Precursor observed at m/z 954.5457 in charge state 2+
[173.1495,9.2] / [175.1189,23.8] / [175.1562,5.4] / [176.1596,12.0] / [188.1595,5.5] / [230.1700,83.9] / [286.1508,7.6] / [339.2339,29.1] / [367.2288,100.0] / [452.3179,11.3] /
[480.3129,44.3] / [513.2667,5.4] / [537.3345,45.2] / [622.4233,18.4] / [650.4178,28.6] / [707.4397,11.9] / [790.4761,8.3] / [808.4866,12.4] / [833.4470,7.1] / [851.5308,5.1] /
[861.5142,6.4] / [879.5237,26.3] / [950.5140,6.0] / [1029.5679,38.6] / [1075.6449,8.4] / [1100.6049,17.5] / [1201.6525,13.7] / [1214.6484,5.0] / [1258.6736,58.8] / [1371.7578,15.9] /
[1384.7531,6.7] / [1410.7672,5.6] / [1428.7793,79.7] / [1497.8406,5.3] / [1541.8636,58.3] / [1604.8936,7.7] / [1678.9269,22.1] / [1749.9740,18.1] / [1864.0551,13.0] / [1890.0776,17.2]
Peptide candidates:
  (+229.16)-HLGIGTAPVSTQTLQR, probability 99%
Mods: a TMT 6/10/11-plex tag on the N-terminus
Calculated monoisotopic mass: 1907.0791 Da
Bond coverage: 9 of 15
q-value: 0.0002
Organism: Staphylococcus aureus
Precursor neutral mass: 1907.077 Da
Peak identities: y1 = 175.1189, y7 = 833.4470, y9 = 1029.5679, y10 = 1100.6049, y11 = 1201.6525, y12 = 1258.6736, y13 = 1371.7578, y14 = 1428.7793, y15 = 1541.8636, b1 = 367.2288, b2 = 480.3129, b3 = 537.3345, b4 = 650.4178, b5 = 707.4397, b6 = 808.4866, b7 = 879.5237, b9 = 1075.6449, y2-NH3 = 286.1508, y14-H2O = 1410.7672, b6-H2O = 790.4761, b7-H2O = 861.5142, a1 = 339.2339, a2 = 452.3179, a4 = 622.4233, a7 = 851.5308, int PVSTQ = 513.2667, cleaved tag = 230.1700

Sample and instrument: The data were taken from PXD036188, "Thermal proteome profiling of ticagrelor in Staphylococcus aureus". Derived from Staphylococcus aureus. Sample conditions: tmt mix: ticagrelor doses and temperatures (2D thermal proteome profiling). The proteins had been digested by trypsin. Instrument | Q Exactive.